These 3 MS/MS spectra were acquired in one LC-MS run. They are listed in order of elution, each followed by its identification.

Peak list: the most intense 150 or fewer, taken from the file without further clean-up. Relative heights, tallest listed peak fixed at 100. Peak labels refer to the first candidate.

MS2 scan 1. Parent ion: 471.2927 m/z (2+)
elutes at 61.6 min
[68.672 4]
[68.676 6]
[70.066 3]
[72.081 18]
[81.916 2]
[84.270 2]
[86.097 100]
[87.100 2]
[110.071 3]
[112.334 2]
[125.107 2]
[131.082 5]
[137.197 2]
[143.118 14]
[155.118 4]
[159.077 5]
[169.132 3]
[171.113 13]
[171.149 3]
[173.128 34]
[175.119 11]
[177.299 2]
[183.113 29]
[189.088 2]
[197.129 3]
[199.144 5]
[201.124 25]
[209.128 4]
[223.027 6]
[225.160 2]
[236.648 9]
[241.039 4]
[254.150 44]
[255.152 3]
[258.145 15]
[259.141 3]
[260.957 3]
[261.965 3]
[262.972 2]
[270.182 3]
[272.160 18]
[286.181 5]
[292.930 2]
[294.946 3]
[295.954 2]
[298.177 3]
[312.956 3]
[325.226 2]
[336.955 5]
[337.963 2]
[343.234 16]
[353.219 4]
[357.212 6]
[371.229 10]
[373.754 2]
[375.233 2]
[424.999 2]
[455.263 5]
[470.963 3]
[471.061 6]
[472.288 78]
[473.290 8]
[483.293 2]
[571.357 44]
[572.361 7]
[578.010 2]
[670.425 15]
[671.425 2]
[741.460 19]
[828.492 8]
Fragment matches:
  175.119 y1
  375.233 y3
  236.648 y4^2
  571.357 y5
  286.181 y5^2
  670.425 y6
  741.460 y7
  828.492 y8
  201.124 b2
  272.160 b3
  371.229 b4
  259.141 y2-NH3
  455.263 y4-NH3
  183.113 b2-H2O
  254.150 b3-H2O
  353.219 b4-H2O
  173.128 a2
  343.234 a4
  131.082 int SA-CO
  143.118 int AV-CO
  159.077 int SA
  169.132 int VP-CO
  171.113 int AV
  171.149 int VV-CO
  197.129 int VP
  199.144 int VV
  258.145 int SAV
  270.182 int AVV
  298.177 int PVT
  357.212 int SAVV
  70.066 imm. P
  72.081 imm. V
  86.097 imm. L/I
  87.100 imm. L/I isotope
  255.152 b3-H2O isotope
  572.361 y5 isotope
  671.425 y6 isotope
Peptide call: LSAVVPVTR (99%)
Intensity explained: 74%; Order taken from the database: V7-T8

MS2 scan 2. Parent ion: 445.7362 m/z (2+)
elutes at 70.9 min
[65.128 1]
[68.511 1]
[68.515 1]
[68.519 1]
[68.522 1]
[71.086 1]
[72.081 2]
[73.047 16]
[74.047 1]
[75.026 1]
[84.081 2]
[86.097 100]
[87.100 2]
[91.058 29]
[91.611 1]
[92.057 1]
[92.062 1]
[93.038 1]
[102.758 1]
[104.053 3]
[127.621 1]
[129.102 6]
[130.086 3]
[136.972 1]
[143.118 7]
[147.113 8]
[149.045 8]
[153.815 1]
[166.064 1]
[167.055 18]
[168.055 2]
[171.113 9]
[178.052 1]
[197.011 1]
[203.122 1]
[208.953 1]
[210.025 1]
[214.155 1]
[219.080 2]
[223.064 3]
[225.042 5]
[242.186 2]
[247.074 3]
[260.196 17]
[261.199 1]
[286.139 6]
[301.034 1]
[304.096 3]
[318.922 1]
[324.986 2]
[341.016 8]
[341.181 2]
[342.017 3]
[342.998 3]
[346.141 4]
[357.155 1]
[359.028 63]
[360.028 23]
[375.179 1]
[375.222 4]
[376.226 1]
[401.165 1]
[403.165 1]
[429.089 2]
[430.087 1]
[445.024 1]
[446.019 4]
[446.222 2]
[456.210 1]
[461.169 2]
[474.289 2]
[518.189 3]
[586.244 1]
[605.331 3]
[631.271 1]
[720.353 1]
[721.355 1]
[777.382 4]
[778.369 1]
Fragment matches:
  147.113 y1
  260.196 y2
  375.222 y3
  474.289 y4
  605.331 y5
  720.353 y6
  777.382 y7
  171.113 b2
  286.139 b3
  631.271 b6
  129.102 y1-H2O
  130.086 y1-NH3
  242.186 y2-H2O
  143.118 a2
  219.080 int DM-CO
  247.074 int DM
  304.096 int GDM
  346.141 int DMV
  403.165 int GDMV
  461.169 int DMVD
  72.081 imm. V
  84.081 imm. K-NH3
  86.097 imm. L/I
  104.053 imm. M
  87.100 imm. L/I isotope
  261.199 y2 isotope
  376.226 y3 isotope
  721.355 y6 isotope
Peptide call: LGDMVDIK (99%)
Intensity explained: 47%; Order taken from the database: none

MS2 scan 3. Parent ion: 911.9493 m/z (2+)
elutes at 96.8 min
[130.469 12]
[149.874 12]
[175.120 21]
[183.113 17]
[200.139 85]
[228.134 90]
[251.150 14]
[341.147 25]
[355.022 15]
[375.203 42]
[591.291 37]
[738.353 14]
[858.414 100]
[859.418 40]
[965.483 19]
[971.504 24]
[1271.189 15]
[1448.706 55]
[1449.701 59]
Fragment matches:
  175.120 y1
  858.414 y8
  971.504 y9
  1448.706 y14
  228.134 b2
  375.203 b3
  965.483 b9
  200.139 a2
  251.150 int HL
  341.147 int PGGE
  591.291 int PGGEHL
  859.418 y8 isotope
  1449.701 y14 isotope
Peptide call: NLFPGGEHLPASPAMER (90%)
Intensity explained: 88%; Order taken from the database: N1-L2, P4-H8, P10-E16

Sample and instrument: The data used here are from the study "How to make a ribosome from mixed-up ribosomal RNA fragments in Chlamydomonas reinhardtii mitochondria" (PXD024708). The material is from Chlamydomonas reinhardtii. Methanol/ammonium acetate precipitation, DTT reduction, iodoacetamide alkylation, trypsin digestion; nanoLC (C18, 160 min gradient) on Q Exactive Plus, positive mode DDA, HCD top10. Proteins were digested with trypsin.